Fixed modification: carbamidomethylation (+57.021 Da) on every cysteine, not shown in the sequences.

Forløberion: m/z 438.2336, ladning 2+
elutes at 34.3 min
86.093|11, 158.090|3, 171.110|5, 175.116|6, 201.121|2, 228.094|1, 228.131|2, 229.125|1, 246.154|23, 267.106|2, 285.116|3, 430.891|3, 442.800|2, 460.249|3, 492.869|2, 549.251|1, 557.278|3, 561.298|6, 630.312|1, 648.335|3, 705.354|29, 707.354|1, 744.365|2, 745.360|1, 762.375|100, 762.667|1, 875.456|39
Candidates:
1. IGGSTVDAR [99%]
PTMs: none; Chemical formula: C35H62N12O14; Monoisotopic mass: 874.4508 Da; Bond coverage: 7 of 8; From protein: 50S ribosomal protein L3 (CPM_1570, A0A1N5W1G5); Position in protein: 158-166; Species: Cuniculiplasma divulgatum; Precursor neutral mass: 874.453 Da; Stretches of unproven order: V6-D7
Assigned peaks: 762.375 is y8; 875.456 is precursor; 705.354 is y7; 246.154 is y2; 175.116 is y1; 561.298 is y5; 171.110 is b2; 648.335 is y6; 460.249 is y4; 158.090 is y1-17; 228.131 is b3; 744.365 is y8-18; 201.121 is int(TV); 229.125 is y2-17; 745.360 is y8-17; 630.312 is b7

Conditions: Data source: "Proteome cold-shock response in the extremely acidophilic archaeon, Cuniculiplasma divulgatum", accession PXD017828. The sample originates from Cuniculiplasma divulgatum. Experimental condition: strain: S5 (JCM 30642T); material: cells; medium: modified DSMZ medium 88. Protein cleavage by trypsin.